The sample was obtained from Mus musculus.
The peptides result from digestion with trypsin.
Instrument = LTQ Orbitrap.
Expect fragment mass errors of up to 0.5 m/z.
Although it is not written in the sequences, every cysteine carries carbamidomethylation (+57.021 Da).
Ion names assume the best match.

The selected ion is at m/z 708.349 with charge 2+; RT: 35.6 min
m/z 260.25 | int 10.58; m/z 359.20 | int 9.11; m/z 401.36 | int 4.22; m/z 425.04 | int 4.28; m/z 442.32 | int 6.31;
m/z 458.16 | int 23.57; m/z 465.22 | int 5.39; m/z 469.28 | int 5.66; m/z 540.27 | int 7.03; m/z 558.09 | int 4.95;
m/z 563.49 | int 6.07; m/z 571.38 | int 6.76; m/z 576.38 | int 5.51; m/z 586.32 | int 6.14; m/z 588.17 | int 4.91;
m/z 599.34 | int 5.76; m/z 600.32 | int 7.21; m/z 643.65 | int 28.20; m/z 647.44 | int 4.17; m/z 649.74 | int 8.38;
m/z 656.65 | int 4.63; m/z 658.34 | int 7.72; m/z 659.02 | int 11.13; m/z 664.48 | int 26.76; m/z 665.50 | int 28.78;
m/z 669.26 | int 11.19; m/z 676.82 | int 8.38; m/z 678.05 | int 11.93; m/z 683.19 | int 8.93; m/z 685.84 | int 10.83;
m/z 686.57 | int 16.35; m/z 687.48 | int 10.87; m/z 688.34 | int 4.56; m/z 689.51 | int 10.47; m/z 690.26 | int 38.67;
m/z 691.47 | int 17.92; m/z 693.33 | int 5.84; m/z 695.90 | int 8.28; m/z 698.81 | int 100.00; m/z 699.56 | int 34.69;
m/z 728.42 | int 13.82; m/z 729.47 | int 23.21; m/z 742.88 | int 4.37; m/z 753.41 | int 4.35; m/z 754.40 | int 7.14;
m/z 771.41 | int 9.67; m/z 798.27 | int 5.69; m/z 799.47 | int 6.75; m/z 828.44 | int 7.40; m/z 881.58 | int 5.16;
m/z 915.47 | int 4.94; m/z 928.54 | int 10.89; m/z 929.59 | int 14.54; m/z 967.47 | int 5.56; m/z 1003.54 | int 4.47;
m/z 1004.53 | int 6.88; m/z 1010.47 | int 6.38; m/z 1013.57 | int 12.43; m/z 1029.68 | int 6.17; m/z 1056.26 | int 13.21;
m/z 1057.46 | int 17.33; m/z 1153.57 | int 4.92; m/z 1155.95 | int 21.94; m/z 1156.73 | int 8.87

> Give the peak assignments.
| m/z | ion |
|---|---|
| 600.32 | y6 |
| 729.47 | y7 +E |
| 828.44 | y8 +V |
| 929.59 | y9 +T |
| 1156.73 | y11 +VQ |
| 659.02 | y12²⁺ +C |
| 260.25 | b2 +VC |
| 359.20 | b3 +V |
| 687.48 | b6 +QTV |
| 469.28 | b4-H2O |
| 571.38 | b5-NH3 |
| 799.47 | b7-NH3 |
| 1013.57 | b10-H2O |
| 688.34 | b6 M+1 |

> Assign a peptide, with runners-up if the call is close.
VCVQTVESGAMTK(+6) [99%]

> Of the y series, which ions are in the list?
y6, y7, y8, y9, y11 and y12.

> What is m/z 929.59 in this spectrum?
At m/z 929.59 the ion is y9, which denotes the last 9 residues (TVESGAMTK), charge 1+.

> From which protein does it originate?
Isocitrate dehydrogenase [NADP], mitochondrial (Idh2, P54071), residues 401 to 413.